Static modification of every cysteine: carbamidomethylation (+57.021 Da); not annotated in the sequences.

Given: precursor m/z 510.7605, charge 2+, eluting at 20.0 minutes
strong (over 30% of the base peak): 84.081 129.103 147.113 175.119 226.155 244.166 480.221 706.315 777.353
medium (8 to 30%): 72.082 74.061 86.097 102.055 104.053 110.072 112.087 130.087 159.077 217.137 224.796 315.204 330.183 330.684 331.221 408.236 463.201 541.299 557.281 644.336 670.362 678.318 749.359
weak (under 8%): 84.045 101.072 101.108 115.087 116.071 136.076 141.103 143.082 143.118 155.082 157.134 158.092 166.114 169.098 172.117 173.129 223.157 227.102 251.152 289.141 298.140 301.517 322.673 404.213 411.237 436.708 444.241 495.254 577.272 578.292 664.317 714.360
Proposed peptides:
#1 (-17.03)-QPRDPEAPK (prob. 0.99)
Calculated mass: 1019.5036 Da
Precursor error: +2.8 ppm
Intensity explained: 66%
Source protein: DUF3043 domain-containing protein (OGH68_09525, A0ABY6I6W0)
Species: Streptomyces peucetius
Labelled peaks: 84.045 -> a1, 84.081 -> K-NH3 immonium, 101.072 -> Q immonium, 101.108 -> K immonium, 102.055 -> E immonium, 112.087 -> R-NH3 immonium, 129.103 -> y1-H2O, 130.087 -> y1-NH3, 141.103 -> internal AP-CO, 147.113 -> y1, 169.098 -> internal AP, 226.155 -> y2-H2O, 227.102 -> internal PE, 244.166 -> y2, 289.141 -> b5 2+, 298.140 -> internal PEA, 315.204 -> y3, 444.241 -> y4, 480.221 -> b4, 541.299 -> y5, 577.272 -> b5, 678.318 -> a6, 706.315 -> b6, 749.359 -> a7, 777.353 -> b7

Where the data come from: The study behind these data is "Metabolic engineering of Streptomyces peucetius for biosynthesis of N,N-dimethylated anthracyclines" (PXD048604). Sample source (organism): Streptomyces peucetius subsp. caesius. Protein digestion was performed with trypsin. Fragmentation was carried out by HCD, with Q Exactive HF as the instrument.